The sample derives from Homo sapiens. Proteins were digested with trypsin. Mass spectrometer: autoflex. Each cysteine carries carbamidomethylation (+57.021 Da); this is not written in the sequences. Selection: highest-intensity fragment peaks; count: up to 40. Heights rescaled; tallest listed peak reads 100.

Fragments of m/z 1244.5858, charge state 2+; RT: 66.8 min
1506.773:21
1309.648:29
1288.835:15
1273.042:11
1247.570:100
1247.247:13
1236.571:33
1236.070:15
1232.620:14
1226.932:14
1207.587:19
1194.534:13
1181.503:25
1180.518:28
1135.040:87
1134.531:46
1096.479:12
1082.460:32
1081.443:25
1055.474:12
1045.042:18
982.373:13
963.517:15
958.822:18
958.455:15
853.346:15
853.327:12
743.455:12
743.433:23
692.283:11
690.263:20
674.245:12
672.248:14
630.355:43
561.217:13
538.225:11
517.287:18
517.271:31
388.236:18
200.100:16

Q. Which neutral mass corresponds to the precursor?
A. 2487.157 Da, from (m/z − 1.00728) × 2.

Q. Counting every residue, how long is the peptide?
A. Number of residues: 21.

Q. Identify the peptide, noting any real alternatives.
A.
  GYPNEEYEVVTEDGYILEVNR - 0.99

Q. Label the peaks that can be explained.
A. 517.271: y4; 630.355: y5; 743.433: y6; 963.517: y8; 1207.587: y10; 1506.773: y13; 1134.531: y19++; 690.263: b6; 853.327: b7; 982.373: b8; 1081.443: b9; 1180.518: b10; 1236.070: precursor-NH3++; 1135.040: y19++ isotope; 1236.571: precursor-NH3++ isotope

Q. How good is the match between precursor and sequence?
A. By calculation the m/z is 1244.5794, which means an error of +5.2 ppm.

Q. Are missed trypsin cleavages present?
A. Zero.

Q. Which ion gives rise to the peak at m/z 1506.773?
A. The identity of the m/z 1506.773 peak is y13: the last 13 residues (VVTEDGYILEVNR), charge 1+.

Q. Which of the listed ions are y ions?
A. y4, y5, y6, y8, y10, y13 and y19.